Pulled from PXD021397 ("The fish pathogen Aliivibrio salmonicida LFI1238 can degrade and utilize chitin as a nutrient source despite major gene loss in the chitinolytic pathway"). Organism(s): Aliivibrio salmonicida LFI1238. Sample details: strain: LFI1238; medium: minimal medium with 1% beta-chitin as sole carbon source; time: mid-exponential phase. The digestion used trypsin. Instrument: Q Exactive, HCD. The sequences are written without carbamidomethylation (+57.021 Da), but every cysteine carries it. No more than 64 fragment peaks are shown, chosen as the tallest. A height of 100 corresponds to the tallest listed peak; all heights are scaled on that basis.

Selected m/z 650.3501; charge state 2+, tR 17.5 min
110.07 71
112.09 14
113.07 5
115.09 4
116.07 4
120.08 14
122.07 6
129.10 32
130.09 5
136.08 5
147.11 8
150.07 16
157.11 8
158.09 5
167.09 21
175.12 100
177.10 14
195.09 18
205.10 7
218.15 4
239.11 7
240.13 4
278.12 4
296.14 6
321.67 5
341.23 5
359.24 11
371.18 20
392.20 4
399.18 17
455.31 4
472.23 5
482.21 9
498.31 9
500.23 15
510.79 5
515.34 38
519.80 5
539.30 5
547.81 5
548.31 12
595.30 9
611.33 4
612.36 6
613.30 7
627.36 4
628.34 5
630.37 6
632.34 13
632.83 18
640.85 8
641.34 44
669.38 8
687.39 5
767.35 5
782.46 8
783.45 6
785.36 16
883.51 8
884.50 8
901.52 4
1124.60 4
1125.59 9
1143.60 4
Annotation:
y1: 175.12
y4: 515.34
y5: 630.37
y6: 687.39
y8: 901.52
y9(2+): 519.80
y10(2+): 548.31
b2: 205.10
b4: 399.18
b5: 500.23
b8: 785.36
b11: 1125.59
y1-18: 157.11
y1-17: 158.09
y4-17: 498.31
y7-17: 783.45
y8-18: 883.51
y8-17: 884.50
y9-18(2+): 510.79
y10-18(2+): 539.30
b5-18: 482.21
b6-18: 595.30
b8-18: 767.35
a2: 177.10
a4: 371.18
a5: 472.23
prec-18(2+): 641.34
GH-28 internal: 167.09
GH internal: 195.09
HT internal: 239.11
GHT-18 internal: 278.12
GHT internal: 296.14
ALR internal: 341.23
Imm-H: 110.07
Imm-R-17: 112.09
Imm-F: 120.08
Likeliest peptide: GFGHTLGN[Deamidated]ALRR - 0.99
Modified residues: deamidation on N8 | Chemical formula: C56H90N20O16 | Monoisotopic mass: 1298.6844 Da | Error: +1.0 ppm | Matched intensity: 72% | Protein: DNA-directed RNA polymerase subunit alpha (rpoA, B6EPU9) | Location: 34-45 | Species: Aliivibrio salmonicida | Measured neutral mass: 1298.686 Da | Residues whose order the peaks leave open: G1-F2, A9-R11